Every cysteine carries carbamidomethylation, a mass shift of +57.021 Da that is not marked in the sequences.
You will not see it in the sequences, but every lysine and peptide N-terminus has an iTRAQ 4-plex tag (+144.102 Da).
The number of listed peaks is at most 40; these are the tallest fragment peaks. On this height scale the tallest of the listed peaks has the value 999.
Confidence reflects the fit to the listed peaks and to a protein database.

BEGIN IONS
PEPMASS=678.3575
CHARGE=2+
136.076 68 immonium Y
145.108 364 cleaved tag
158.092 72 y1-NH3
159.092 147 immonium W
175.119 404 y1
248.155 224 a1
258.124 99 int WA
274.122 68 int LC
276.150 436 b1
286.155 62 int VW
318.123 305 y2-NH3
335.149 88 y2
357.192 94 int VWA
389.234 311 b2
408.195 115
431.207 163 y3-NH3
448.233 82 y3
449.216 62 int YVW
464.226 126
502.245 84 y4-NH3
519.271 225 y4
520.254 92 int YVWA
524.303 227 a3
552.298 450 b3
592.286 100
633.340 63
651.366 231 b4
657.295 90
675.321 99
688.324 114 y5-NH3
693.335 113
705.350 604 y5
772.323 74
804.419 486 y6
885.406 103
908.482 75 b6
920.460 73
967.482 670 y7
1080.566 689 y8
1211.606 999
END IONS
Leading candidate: MLYVWALCR - confident
PTMs: only the fixed ones; Monoisotopic mass: 1354.7012 Da; Mass error: -0.5 ppm; Explained intensity: 78%; Bond coverage: 8 of 8; Protein match: Mitochondrial import inner membrane translocase subunit TIM44 (Timm44, O35857); Location: 419-427; Order taken from the database: none

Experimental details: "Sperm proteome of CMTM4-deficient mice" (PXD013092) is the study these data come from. The sample under study is from Mus musculus. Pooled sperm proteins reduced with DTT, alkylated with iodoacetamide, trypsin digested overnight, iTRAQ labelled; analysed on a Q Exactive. Proteins were subjected to digestion with trypsin. Data acquired on Q Exactive.